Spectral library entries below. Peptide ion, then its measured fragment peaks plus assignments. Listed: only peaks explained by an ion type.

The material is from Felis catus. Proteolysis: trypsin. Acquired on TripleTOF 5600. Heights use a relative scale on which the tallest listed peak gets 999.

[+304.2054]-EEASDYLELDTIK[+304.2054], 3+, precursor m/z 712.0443
<peaks>
1. 136.08:334 Imm-Y
2. 187.14:32 TI-CO internal
3. 215.14:58 TI internal
4. 217.08:34 DT internal
5. 225.12:43 LE-H2O internal
6. 229.12:42 LD internal
7. 243.13:75 LE internal
8. 305.21:49 tag ion
9. 434.25:214 b1
10. 451.31:586 y1
11. 535.30:33 a2
12. 563.29:227 b2
13. 564.40:201 y2
14. 606.34:23 a3
15. 634.33:118 b3
16. 665.44:147 y3
17. 721.37:77 b4
18. 762.45:39 y4-H2O
19. 780.47:177 y4
20. 818.38:76 b5-H2O
21. 836.39:999 b5
22. 893.54:57 y5
23. 999.45:674 b6
24. 1022.61:19 y6
25. 1084.53:20 a7
26. 1112.53:147 b7
27. 1241.56:111 b8
</peaks>
Assignment confidence: 99%

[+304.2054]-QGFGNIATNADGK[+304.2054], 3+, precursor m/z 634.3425
<peaks>
1. 433.27:576 b1
2. 451.31:283 y1
3. 490.29:253 b2
4. 508.33:495 y2
5. 609.37:156 a3
6. 623.37:461 y3
7. 637.37:208 b3
8. 694.38:174 b4
9. 694.41:281 y4
10. 808.42:999 b5
11. 808.45:241 y5
12. 892.46:113 y6-NH3
13. 909.48:148 y6
14. 921.51:240 b6
15. 992.54:173 b7
</peaks>
Assignment confidence: 99%